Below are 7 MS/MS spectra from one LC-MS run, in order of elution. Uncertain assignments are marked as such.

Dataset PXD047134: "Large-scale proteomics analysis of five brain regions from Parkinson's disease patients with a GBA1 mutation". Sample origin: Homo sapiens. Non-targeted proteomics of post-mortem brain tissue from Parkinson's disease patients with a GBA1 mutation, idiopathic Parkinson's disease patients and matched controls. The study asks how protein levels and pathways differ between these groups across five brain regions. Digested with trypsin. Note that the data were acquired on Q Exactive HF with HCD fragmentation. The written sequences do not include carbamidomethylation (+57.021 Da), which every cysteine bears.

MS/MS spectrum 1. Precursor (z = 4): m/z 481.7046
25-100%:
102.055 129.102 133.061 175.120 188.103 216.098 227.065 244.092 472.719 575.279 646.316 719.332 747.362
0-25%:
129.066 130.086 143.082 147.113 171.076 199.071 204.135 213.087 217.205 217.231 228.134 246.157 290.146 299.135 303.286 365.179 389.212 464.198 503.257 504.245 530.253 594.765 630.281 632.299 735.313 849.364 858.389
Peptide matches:
1) QDTEEDEEEDEKDKGK, 0.60
Peak labels: imm(E) at 102.055; y1-H2O at 129.102; y1-NH3 at 130.086; y1 at 147.113; y2 at 204.135; a2 at 216.098; b2-NH3 at 227.065; b2 at 244.092; y9-H2O 2+ at 530.253; y10-H2O 2+ at 594.765

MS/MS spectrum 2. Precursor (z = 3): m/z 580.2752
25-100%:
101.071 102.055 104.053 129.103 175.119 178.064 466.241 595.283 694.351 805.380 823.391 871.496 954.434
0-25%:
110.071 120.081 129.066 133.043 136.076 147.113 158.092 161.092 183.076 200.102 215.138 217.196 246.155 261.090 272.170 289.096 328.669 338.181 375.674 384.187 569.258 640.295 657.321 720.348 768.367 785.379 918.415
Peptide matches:
1) QAKEEAQMEVEQYR, 0.99
Peak labels: a1 at 101.071; imm(E) at 102.055; imm(M) at 104.053; imm(Y) at 136.076; y1-NH3 at 158.092; y1 at 175.119; b2-NH3 at 183.076; b2 at 200.102; int ME at 261.090; y2 at 338.181; b7-H2O 2+ at 384.187; y3 at 466.241; b5-NH3 at 569.258; y4 at 595.283; b6-NH3 at 640.295; b6 at 657.321; y5 at 694.351; b7 at 785.379; y6-H2O at 805.380; y6 at 823.391; y7 at 954.434

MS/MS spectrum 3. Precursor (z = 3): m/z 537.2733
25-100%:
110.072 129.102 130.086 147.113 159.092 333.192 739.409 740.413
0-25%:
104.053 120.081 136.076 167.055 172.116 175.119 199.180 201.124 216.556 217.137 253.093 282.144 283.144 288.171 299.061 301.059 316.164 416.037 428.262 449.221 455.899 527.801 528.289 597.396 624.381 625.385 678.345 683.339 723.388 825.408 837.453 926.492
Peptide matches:
1) MLHDYIGDKDFKK, 0.90
Peak labels: imm(M) at 104.053; imm(H) at 110.072; imm(F) at 120.081; y1-H2O at 129.102; y1-NH3 at 130.086; imm(Y) at 136.076; y1 at 147.113; a2 at 217.137; y11 3+ at 455.899; y11 2+ at 683.339; y7 at 837.453

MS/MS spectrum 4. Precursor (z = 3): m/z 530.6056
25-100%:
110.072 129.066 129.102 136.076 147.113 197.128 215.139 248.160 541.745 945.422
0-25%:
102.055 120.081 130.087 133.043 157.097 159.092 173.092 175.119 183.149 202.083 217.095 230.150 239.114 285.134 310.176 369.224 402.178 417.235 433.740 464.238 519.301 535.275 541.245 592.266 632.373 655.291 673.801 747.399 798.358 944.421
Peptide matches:
1) SPSKPLPEVTDEYK, 0.60
Peak labels: imm(E) at 102.055; y1-H2O at 129.102; y1-NH3 at 130.087; imm(Y) at 136.076; y1 at 147.113; a2 at 157.097; y2 at 310.176; y5 at 655.291

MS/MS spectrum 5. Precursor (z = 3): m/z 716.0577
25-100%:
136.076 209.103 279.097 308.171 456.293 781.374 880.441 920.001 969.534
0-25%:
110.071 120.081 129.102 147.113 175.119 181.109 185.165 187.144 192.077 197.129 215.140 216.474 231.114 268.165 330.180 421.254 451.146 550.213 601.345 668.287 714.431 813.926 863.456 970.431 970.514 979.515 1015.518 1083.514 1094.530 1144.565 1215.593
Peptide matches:
1) AHVIVMAATNRPNSIDPALR, 0.90
Peak labels: imm(H) at 110.071; y1 at 175.119; a2 at 181.109; b2 at 209.103; int VM at 231.114; b3 at 308.171; b4 at 421.254; y4 at 456.293; y15 2+ at 813.926; y16 2+ at 863.456; y17 2+ at 920.001; y18 2+ at 969.534
Another precursor seems to contribute: GDYDVVINDYEK, 2+, precursor 715.33. Ions: y1 at 147.113; b4 at 451.146; b5 at 550.213; y5 at 668.287; y6 at 781.374; y7 at 880.441; y8 at 979.515; y9 at 1094.530

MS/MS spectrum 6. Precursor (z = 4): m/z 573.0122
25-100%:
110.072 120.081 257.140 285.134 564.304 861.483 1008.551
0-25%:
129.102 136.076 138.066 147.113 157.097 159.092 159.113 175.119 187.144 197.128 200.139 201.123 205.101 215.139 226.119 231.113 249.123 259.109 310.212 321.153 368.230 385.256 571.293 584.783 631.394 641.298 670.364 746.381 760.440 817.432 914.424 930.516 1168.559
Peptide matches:
1) EFGSVDDENKPIWMHAEER, 0.60
Peak labels: imm(H) at 110.072; imm(F) at 120.081; imm(W) at 159.092; y1 at 175.119; a2 at 249.123; b2-H2O at 259.109; y5 2+ at 321.153; y9 2+ at 584.783; y5 at 641.298; y9 at 1168.559
Another precursor seems to contribute: HFTEFVPLR, 2+, precursor 573.31. Ions: b2 at 285.134; y3 at 385.256; y5 at 631.394; y6 at 760.440; y7 at 861.483; y8 at 1008.551

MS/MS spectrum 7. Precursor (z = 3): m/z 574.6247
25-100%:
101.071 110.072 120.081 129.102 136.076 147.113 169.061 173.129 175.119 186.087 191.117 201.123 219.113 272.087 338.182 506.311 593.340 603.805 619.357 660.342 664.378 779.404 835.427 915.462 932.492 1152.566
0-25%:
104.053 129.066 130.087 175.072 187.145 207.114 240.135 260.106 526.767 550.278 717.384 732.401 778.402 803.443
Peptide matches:
1) DSSILGPHHLDEFVR, 0.90
Peak labels: imm(H) at 110.072; imm(F) at 120.081; a2 at 175.072; y1 at 175.119; b3-H2O at 272.087; y8 2+ at 526.767; y10 2+ at 603.805; y11 2+ at 660.342; y6 at 778.402; y7 at 915.462